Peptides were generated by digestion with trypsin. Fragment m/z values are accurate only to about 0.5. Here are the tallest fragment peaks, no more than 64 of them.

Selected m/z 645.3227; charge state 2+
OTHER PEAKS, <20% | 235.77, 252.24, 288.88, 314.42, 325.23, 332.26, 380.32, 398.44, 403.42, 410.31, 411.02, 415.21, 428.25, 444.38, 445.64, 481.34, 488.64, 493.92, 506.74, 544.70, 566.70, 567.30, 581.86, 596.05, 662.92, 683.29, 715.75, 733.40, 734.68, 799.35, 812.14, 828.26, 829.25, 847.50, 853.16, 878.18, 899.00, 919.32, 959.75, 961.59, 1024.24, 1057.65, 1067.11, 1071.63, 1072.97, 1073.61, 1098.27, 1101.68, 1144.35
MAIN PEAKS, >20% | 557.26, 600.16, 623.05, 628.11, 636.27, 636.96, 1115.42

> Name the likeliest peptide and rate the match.
* KGQGGEC[+57.0215]EIRR, probability 98%

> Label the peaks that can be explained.
444.38 y3
733.40 y5
919.32 y7
428.25 b5
557.26 b6
1115.42 b10
410.31 b5-H2O
828.26 b8-H2O
829.25 b8-NH3
636.27 parent-H2O^2

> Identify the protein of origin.
Kinesin-like protein KIFC1 (KIFC1, Q9BW19), residues 479 to 489.

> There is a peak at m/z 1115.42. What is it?
m/z 1115.42 is assigned as b10, that is, the first 10 residues (KGQGGECEIR), charge 1+.

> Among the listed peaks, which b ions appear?
b5, b6 and b10.

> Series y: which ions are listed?
y3, y5 and y7.